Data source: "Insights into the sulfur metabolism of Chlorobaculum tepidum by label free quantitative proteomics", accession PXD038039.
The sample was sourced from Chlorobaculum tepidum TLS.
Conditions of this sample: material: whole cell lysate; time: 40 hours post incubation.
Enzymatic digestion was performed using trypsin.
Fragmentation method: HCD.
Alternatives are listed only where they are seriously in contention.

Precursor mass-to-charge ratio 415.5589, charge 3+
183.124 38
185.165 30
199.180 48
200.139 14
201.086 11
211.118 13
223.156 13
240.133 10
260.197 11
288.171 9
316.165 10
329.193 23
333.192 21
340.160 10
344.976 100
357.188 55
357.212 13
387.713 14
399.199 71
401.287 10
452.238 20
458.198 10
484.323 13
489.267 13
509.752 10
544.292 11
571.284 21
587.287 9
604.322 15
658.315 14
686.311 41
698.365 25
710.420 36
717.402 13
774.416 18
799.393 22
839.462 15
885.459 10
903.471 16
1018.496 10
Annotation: [(199.180, "a2"), (316.165, "y2-NH3"), (333.192, "y2"), (452.238, "y7(2+)"), (509.752, "y8(2+)"), (717.402, "y5"), (885.459, "y7-H2O"), (903.471, "y7"), (1018.496, "y8")]
Putative peptide: LLDGERVEWK
How sure: high
Other contenders: none close
Molecular formula: C56H89N15O17 | Precursor error: -1.0 ppm | Intensity explained: 18% | Backbone bonds with an ion: 4 of 9 | Protein's organism: Chlorobaculum tepidum